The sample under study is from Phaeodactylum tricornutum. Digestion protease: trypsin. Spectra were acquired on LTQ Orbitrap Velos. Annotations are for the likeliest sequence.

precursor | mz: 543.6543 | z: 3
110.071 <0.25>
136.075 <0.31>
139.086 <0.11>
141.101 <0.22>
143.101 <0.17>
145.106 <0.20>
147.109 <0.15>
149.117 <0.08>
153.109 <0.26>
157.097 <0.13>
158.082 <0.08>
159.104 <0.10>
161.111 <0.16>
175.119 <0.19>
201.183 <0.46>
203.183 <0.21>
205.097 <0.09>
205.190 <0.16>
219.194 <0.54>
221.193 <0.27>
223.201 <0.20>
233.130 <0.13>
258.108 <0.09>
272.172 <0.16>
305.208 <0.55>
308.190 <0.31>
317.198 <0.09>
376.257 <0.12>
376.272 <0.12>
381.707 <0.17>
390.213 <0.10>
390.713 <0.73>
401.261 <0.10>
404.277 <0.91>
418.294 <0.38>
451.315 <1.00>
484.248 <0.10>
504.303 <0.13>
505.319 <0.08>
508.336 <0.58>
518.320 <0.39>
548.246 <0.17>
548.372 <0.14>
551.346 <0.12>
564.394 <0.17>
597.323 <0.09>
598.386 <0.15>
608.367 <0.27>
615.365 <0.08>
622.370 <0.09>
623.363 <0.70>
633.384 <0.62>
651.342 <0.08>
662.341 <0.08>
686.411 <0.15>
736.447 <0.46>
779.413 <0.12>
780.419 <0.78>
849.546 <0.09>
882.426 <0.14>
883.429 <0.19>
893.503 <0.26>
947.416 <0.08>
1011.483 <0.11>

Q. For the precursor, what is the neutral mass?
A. Result 1627.941 Da; calc: (m/z − 1.00728) × 3.

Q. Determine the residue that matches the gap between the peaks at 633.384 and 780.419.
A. The distance between the peaks is 147.035, which fits the residue mass of methionine (M) with oxidation, 147.035.

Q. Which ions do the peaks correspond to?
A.
- 451.315: y1
- 508.336: y2
- 623.363: y3
- 736.447: y4
- 418.294: b1
- 633.384: b3
- 780.419: b4
- 893.503: b5
- 597.323: y8-18^2

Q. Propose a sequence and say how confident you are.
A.
* [+304.2054]-LSQM[+15.9949]ILDGK[+304.2054], probability 0.99